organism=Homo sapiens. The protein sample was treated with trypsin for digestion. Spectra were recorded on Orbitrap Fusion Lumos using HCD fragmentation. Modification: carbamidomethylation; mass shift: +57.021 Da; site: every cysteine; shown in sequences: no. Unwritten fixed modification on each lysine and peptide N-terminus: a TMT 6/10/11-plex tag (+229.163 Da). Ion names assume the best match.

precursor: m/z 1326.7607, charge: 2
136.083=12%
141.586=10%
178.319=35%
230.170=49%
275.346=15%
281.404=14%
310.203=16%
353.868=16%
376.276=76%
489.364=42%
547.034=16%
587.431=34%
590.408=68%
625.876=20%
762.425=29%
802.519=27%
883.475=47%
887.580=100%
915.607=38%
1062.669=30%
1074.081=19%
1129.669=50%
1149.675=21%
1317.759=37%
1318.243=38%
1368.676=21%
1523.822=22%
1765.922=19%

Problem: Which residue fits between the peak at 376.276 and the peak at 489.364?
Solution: The step is 113.088; leucine or isoleucine (L/I) has residue mass 113.084 and matches it.

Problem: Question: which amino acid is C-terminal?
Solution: Lysine, symbol K.

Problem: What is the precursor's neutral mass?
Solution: The m/z less the proton mass (1.00728), all multiplied by 2, is 2651.507 Da.

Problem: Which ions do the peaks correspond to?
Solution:
y1 +K	376.276
y2 +I	489.364
y3 +T	590.408
y6 +PTV	887.580
y8 +NQ	1129.669
b1 +K	587.431
b3 +SQ	802.519
b4 +I	915.607
b5 +F	1062.669
b10	1523.822
b10^2	762.425
b12 +NQ	1765.922
b12^2	883.475
b16-NH3^2	1074.081
p-H2O^2	1317.759
p-NH3^2	1318.243
whole tag	230.170

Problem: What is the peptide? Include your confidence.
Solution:
#1 KSQIFSTASDNQPTVTIK (confidence 99%)

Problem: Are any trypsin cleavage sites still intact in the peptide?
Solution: The missed-cleavage count is 1, with no cut after K1.

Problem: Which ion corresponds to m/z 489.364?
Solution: The peak at m/z 489.364 belongs to y2, i.e. the last 2 residues (IK), charge 1+.

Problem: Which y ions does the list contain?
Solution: y1, y2, y3, y6 and y8.